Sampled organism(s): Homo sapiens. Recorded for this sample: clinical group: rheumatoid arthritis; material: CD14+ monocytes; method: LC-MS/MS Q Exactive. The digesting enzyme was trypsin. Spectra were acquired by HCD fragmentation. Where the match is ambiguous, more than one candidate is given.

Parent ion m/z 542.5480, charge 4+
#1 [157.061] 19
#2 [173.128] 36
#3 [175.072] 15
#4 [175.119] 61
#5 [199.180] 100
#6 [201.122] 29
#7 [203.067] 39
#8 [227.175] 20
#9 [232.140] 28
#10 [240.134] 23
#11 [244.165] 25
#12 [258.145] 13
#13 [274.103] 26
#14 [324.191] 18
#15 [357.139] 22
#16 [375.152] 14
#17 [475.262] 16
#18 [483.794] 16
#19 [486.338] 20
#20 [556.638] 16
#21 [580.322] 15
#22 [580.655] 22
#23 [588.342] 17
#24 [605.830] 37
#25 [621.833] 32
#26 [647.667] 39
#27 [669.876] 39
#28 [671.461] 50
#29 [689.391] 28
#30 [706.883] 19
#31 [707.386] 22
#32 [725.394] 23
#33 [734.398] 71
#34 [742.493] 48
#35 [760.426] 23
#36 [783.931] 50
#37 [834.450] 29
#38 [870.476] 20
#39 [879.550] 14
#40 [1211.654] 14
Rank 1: LLSDATVEKDESHAGKVVLR
Est. probability: 99%
Modified residues: none
Monoisotopic mass: 2166.1644 Da
Precursor error: -0.7 ppm
Matched intensity: 74%
Cleavages seen: 13 of 19
Protein match: Protein FAM50A (FAM50A, Q14320)
Position in protein: 290-309
Neutral mass: 2166.163 Da
Residues the ladder does not order: S3-D4, D10-E11, G15-K16, V17-L19
Peak identities:
#1 [157.061] 19 ?
#2 [173.128] 36 internal LS-CO
#3 [175.072] 15 internal SD-CO
#4 [175.119] 61 y1+
#5 [199.180] 100 a2+
#6 [201.122] 29 internal LS
#7 [203.067] 39 internal SD
#8 [227.175] 20 b2+
#9 [232.140] 28 ?
#10 [240.134] 23 internal EK-H2O
#11 [244.165] 25 ?
#12 [258.145] 13 internal EK
#13 [274.103] 26 internal SDA
#14 [324.191] 18 ?
#15 [357.139] 22 ?
#16 [375.152] 14 internal SDAT
#17 [475.262] 16 ?
#18 [483.794] 16 y9++
#19 [486.338] 20 y4+
#20 [556.638] 16 y15+++
#21 [580.322] 15 y16+++
#22 [580.655] 22 y16+++ iso1
#23 [588.342] 17 ?
#24 [605.830] 37 y11++
#25 [621.833] 32 ?
#26 [647.667] 39 y18+++
#27 [669.876] 39 y12++
#28 [671.461] 50 y6+
#29 [689.391] 28 ?
#30 [706.883] 19 ?
#31 [707.386] 22 ?
#32 [725.394] 23 y13-H2O++
#33 [734.398] 71 y13++
#34 [742.493] 48 y7+
#35 [760.426] 23 ?
#36 [783.931] 50 y14++
#37 [834.450] 29 y15++
#38 [870.476] 20 ?
#39 [879.550] 14 y8+
#40 [1211.654] 14 ?